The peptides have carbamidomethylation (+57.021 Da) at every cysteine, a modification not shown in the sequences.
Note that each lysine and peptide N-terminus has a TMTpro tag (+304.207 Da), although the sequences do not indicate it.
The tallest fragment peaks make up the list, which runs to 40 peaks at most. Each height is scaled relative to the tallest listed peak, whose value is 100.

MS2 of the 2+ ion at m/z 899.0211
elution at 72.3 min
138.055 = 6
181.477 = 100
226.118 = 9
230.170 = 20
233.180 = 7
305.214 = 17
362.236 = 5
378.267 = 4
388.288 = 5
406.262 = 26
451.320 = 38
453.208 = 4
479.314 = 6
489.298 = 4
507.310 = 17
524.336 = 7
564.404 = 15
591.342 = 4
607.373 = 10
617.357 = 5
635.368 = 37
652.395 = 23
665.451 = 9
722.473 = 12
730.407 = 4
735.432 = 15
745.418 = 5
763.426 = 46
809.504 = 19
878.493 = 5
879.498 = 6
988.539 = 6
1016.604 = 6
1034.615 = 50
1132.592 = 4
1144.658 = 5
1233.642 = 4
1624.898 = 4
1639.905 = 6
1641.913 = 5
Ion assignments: 451.320 -> y1 +K, 564.404 -> y2 +L, 665.451 -> y3 +T, 722.473 -> y4 +G, 809.504 -> y5 +S, 1034.615 -> y7 +PQ, 406.262 -> b1 +T, 507.310 -> b2 +T, 635.368 -> b3 +Q, 763.426 -> b4 +Q, 988.539 -> b6 +PQ, 1132.592 -> b8 +SG, 1233.642 -> b9 +T, 1016.604 -> y7-H2O, 1144.658 -> y8-H2O, 489.298 -> b2-H2O, 617.357 -> b3-H2O, 745.418 -> b4-H2O, 378.267 -> a1, 479.314 -> a2, 607.373 -> a3, 735.432 -> a4, 226.118 -> internal QP, 305.214 -> whole tag
Assignment: TTQQPQSGTLK - 99%
Precursor mass error: -0.7 ppm | Neutral mass: 1796.028 Da | Peptide ends: one end was not made by the enzyme | Residues the ladder does not order: P5-Q6

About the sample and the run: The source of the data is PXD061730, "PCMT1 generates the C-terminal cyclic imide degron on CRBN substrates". Species in the dataset: Homo sapiens and Mus musculus. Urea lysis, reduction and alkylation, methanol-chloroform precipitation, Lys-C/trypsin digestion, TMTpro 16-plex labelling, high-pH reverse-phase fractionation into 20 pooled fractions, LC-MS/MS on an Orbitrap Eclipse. The proteins underwent trypsin digestion. Spectra from Orbitrap Eclipse, fragmentation method HCD.